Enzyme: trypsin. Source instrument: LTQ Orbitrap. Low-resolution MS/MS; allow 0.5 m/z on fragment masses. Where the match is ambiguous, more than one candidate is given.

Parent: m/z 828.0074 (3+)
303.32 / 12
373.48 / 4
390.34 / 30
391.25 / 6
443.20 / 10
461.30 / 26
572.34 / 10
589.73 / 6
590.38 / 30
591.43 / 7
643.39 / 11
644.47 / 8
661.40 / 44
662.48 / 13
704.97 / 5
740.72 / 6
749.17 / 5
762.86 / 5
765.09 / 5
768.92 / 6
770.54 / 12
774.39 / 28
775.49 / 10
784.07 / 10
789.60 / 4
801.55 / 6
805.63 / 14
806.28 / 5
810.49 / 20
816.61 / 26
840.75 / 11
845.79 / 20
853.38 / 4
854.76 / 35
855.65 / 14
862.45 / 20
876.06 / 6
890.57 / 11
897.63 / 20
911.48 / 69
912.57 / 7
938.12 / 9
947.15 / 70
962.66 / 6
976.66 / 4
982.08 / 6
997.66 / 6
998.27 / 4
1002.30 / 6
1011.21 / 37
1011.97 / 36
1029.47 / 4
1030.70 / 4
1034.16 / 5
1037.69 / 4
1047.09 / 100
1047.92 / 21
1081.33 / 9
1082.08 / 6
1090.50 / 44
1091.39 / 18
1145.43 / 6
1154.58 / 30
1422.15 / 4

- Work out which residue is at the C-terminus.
  R = arginine.

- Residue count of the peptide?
  Length: 22 residues.

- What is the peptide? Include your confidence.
  1) GDDT[Phospho]DDDMEHEIALALAEASQR, confident

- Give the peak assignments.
  303.32 → y_2
390.34 → y_3
461.30 → y_4
590.38 → y_5
661.40 → y_6
774.39 → y_7
1029.47 → y_10
704.97 → y_13²⁺
762.86 → b_13²⁺
854.76 → b_15²⁺
911.48 → b_16²⁺
947.15 → b_17²⁺
1011.21 → b_18²⁺
1047.09 → b_19²⁺
1090.50 → b_20²⁺
1154.58 → b_21²⁺
443.20 → y_4-H2O
643.39 → y_6-H2O
770.54 → b_14-H3PO4²⁺
810.49 → b_14-H2O²⁺
806.28 → b_15-H3PO4²⁺
862.45 → b_16-H3PO4²⁺
938.12 → b_17-H2O²⁺
962.66 → b_18-H3PO4²⁺
998.27 → b_19-H3PO4²⁺
845.79 → b_15-H2O²⁺ or y_8
391.25 → y_3+i
591.43 → y_5+i
662.48 → y_6+i
775.49 → y_7+i